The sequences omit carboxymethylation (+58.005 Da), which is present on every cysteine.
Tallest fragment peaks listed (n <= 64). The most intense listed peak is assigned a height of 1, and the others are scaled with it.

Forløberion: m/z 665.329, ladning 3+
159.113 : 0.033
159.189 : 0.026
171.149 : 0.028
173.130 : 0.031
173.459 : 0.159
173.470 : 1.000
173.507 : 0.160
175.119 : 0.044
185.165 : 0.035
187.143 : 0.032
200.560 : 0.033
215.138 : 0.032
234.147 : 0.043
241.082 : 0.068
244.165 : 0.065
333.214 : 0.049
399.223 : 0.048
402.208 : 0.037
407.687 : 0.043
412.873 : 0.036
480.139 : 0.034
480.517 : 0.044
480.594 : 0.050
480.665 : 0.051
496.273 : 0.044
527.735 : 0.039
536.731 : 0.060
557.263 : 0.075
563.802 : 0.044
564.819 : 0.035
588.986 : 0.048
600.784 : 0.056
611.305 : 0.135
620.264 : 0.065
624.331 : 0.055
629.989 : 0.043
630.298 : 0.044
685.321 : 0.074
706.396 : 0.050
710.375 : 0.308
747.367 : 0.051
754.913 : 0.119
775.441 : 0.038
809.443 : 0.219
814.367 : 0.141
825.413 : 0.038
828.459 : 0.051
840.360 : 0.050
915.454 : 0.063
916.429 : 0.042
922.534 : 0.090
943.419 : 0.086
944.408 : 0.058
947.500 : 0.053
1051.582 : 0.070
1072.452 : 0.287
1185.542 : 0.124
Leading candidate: LRGDDQEEELVVDYVSK
Conf.: 0.99
Theoretical neutral mass: 1992.9640 Da | Backbone bonds with an ion: 11 of 16 | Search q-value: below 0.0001 | Neutral mass: 1992.965 Da | Stretches of unproven order: L1-D5, S16-K17
Matched peaks: 234.147 -> y2, 333.214 -> y3, 496.273 -> y4, 611.305 -> y5, 710.375 -> y6, 809.443 -> y7, 922.534 -> y8, 1051.582 -> y9, 557.263 -> b5, 685.321 -> b6, 814.367 -> b7, 407.687 -> b7^2, 943.419 -> b8, 1072.452 -> b9, 536.731 -> b9^2, 1185.542 -> b10, 527.735 -> b9-H2O^2

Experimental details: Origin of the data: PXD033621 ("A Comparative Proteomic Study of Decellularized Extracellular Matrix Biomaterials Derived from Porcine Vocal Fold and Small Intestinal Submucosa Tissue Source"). The material is from Sus scrofa. The sample: material: vocal fold; treatment: decellularized. Proteins were cut into peptides with trypsin. MS/MS acquired on Orbitrap Fusion.